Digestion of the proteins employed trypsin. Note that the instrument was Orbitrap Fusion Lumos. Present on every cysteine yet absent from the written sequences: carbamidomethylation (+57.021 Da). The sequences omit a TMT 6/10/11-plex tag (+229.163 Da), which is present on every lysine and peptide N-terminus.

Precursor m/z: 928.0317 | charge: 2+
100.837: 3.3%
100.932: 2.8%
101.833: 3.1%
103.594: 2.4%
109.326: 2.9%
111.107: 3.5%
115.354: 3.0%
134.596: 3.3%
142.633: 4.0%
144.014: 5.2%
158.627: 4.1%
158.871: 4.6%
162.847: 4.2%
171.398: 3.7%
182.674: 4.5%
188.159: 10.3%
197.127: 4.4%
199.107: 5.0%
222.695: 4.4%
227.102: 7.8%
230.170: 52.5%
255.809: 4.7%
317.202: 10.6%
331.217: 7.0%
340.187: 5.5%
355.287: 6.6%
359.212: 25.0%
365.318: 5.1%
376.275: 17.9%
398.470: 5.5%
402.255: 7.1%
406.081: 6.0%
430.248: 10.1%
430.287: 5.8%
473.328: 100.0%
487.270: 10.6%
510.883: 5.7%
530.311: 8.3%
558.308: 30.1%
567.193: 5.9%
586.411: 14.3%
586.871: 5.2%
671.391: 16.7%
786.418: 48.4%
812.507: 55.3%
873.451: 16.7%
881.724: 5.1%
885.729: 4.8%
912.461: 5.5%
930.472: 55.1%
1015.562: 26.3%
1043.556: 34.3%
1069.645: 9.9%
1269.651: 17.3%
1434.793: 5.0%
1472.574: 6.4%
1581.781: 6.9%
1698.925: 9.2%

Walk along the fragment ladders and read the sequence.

Converting the precursor at m/z 928.0317 (2+) to neutral mass gives 1854.049 Da.

y series (read from the C-terminus; start 19.018, water plus a proton):
y1 376.275: +357.257 = K(+229.16)
y2 473.328: +97.053 = P
y3 586.411: +113.083 = L/I
y5 812.507: +226.096 = possibly E + P (order not shown)
y ion 1069.645: +257.138 = possibly R + T (order not shown)
What is left from the last y ion to MH+: 785.41 = residues left unassigned

The b-ion series, read from the N-terminus, with a start of 1.007 (one proton):
b1 359.212: +358.205 = E with the terminal +229.16
b2 430.248: +71.036 = A
b3 487.270: +57.022 = G
b4 558.308: +71.038 = A
b5 671.391: +113.083 = L/I
b6 786.418: +115.027 = D
b7 873.451: +87.033 = S
b8 930.472: +57.021 = G
b9 1043.556: +113.084 = L/I
b11 1269.651: +226.095 = possibly E + P (order not shown)
Final b -> MH+ less water: 567.39 = residues left unassigned

These singly charged ions give only part of the sequence: EAGALDSGL[226.095]LPK. Each L may be isoleucine.

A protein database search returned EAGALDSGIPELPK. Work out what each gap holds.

The gap of 226.095 is PE, calculated 226.095.
Calculated mass 1854.050 Da; observed 1854.049 Da.

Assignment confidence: near certain
Marked peaks: y2 (473.328) | y5 (812.507) | b8 (930.472) | intact tag (230.170) | b6 (786.418) | b9 (1043.556) | b4 (558.308) | a9 (1015.562) | b1 (359.212) | y1 (376.275) | b11 (1269.651) | b5 (671.391) | b7 (873.451) | y3 (586.411) | b3 (487.270) | b2 (430.248) | y8 (1069.645) | a4 (530.311) | int PE (227.102) | a2 (402.255) | a1 (331.217) | b8-H2O (912.461) | int IPE (340.187) | int PE-CO (199.107)